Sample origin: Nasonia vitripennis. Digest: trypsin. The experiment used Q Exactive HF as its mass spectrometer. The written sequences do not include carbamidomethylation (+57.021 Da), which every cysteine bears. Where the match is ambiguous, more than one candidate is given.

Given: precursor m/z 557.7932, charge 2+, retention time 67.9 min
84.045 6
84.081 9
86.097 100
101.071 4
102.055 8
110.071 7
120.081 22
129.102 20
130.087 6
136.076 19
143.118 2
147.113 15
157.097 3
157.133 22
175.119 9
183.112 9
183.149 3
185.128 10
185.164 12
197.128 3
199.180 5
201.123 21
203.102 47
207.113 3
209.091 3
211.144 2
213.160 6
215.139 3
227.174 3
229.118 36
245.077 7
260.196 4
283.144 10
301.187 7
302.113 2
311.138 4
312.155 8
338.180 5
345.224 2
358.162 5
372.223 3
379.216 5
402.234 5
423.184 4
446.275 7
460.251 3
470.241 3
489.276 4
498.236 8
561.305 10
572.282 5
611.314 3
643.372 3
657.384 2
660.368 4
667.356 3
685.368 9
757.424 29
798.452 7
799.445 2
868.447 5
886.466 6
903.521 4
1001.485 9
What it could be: {"LDEPVDWIK": "very strong, 99%"}
Modifications: none
Formula: C52H79N11O16
Monoisotopic mass: 1113.5706 Da
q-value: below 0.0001
Measured neutral mass: 1113.572 Da
Stretches of unproven order: none
Explained peaks: 84.05 E-H2O immonium, 84.08 K-NH3 immonium, 86.10 L/I immonium, 102.06 E immonium, 129.10 y(1)-H2O+, 130.09 y(1)-NH3+, 147.11 y(1)+, 197.13 int. PV, 201.12 a(2)+, 229.12 b(2)+, 245.08 int. DE, 260.20 y(2)+, 302.11 int. DW, 312.16 int. PVD, 358.16 b(3)+, 379.22 y(6)++, 446.28 y(3)+, 498.24 int. PVDW, 561.31 y(4)+, 611.31 int. PVDWI, 660.37 y(5)+, 757.42 y(6)+, 868.45 y(7)-H2O+, 886.47 y(7)+, 1001.49 y(8)+